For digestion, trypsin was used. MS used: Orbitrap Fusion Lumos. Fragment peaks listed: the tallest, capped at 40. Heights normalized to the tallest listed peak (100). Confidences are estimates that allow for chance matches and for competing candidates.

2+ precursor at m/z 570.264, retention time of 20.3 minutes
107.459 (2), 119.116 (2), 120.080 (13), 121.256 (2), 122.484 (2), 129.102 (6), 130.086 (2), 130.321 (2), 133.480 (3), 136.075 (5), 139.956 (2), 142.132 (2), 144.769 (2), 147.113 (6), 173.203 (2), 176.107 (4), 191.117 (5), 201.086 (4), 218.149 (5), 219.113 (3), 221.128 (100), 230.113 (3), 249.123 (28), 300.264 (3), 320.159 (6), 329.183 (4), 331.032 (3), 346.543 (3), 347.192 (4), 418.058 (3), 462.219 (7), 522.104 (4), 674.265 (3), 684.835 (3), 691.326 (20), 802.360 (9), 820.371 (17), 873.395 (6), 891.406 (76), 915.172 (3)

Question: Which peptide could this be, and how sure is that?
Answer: TFAETQDEAK
Confidence in the match: 99%

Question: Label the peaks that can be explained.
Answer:
* 221.128 = a2
* 891.406 = y8
* 249.123 = b2
* 691.326 = y6
* 820.371 = y7
* 120.080 = immonium F
* 802.360 = y7-H2O
* 462.219 = y4
* 147.113 = y1
* 129.102 = y1-H2O
* 873.395 = y8-H2O
* 320.159 = b3
* 218.149 = y2
* 191.117 = int(FA-CO)
* 347.192 = y3
* 329.183 = y3-H2O
* 201.086 = int(AE)
* 230.113 = int(TQ)
* 219.113 = int(FA)
* 130.086 = y1-NH3

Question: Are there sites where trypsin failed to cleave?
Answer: The peptide contains none.

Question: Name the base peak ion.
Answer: m/z 221.128 represents a2, namely the first 2 residues (TF), charge 1+, minus CO.

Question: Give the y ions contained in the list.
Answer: y1, y2, y3, y4, y6, y7 and y8.

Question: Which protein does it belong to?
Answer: Chaperone protein DnaK (dnaK, A5FGL1), residues 76 to 85.